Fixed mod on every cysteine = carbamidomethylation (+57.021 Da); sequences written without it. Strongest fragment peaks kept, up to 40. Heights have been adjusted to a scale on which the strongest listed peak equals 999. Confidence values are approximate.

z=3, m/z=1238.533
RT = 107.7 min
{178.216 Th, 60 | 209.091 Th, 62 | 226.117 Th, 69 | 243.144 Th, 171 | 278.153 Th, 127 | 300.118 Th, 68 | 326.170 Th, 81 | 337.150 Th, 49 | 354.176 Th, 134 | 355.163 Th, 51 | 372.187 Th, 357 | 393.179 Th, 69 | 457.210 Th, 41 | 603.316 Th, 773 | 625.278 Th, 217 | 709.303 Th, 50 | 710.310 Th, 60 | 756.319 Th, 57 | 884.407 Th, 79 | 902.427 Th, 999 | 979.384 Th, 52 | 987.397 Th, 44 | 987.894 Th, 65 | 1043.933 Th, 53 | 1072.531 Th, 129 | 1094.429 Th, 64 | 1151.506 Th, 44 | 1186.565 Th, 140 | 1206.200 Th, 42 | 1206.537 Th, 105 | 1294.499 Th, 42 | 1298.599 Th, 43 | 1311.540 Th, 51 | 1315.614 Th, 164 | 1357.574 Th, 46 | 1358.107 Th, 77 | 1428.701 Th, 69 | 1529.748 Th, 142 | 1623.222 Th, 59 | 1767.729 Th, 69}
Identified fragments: {"y2": 278.153, "y3": 393.179, "y5": 603.316, "y8": 902.427, "y10": 1072.531, "y11": 1186.565, "y12": 1315.614, "y13": 1428.701, "y14": 1529.748, "b2": 243.144, "b3": 372.187, "y8-H2O": 884.407, "y12-NH3": 1298.599, "b2-NH3": 226.117, "b3-H2O": 354.176, "b3-NH3": 355.163, "b12-H3PO4": 1311.540, "b17-H3PO4 2+": 987.397, "b18-H3PO4 2+": 1043.933, "int PSD": 300.118, "int DPL": 326.170, "int PLDM": 457.210, "int PSDPLD": 625.278, "b17-H3PO4 2+ 13C": 987.894}
Interpretation: NKEPS[+79.9663]EVDDAEDKCENMITIENGIPSDPLDMK, probability 0.80; alternatively another sequence or form, probability 0.20

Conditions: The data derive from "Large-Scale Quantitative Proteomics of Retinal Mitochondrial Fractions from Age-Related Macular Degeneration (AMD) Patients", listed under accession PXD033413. organism=Homo sapiens. Conditions of this sample: material: retinal pigment epithelium, organelle-enriched fraction; clinical group: no AMD (Minnesota Grading System stage 1). Protein cleavage by trypsin. Tandem mass spectra were obtained on Orbitrap Fusion Lumos.